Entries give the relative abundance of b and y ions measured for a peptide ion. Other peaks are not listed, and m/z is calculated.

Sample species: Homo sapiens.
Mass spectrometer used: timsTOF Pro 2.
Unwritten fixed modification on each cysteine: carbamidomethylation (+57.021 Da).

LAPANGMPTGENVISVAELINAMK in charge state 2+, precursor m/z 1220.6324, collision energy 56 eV
349.190 46 y3
463.233 85 y4
467.261 82 b5
524.283 91 b6
576.317 60 y5
655.323 83 b7
689.401 86 y6
752.376 32 b8
818.444 50 y7
853.424 37 b9
889.481 72 y8
910.445 55 b10
988.550 100 y9
1039.488 57 b11
1075.582 81 y10
1188.666 11 y11
1252.599 33 b13
1287.734 7 y12
1365.683 47 b14
1401.777 42 y13
1530.820 19 y14
1622.821 42 b17

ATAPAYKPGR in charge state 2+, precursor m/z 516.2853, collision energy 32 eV
329.193 89 y3
457.288 42 y4
575.282 100 b6
620.352 78 y5
691.389 53 y6
788.441 76 y7
859.478 77 y8

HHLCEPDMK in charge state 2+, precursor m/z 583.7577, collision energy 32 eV
278.153 92 y2
388.209 81 b3
393.180 100 y3
490.233 85 y4
677.282 80 b5
774.335 81 b6
779.306 98 y6
889.362 41 b7
892.390 58 y7
1020.403 94 b8
1029.449 86 y8

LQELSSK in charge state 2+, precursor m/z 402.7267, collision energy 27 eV
321.177 52 y3
371.193 90 b3
434.261 85 y4
563.304 100 y5
691.362 53 y6

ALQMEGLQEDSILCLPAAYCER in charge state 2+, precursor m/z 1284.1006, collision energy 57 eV
627.255 71 y4
698.293 78 y5
743.376 62 b7
769.330 39 y6
866.383 100 y7
871.434 25 b8
979.467 47 y8
1000.477 70 b9
1139.497 65 y9
1252.581 15 y10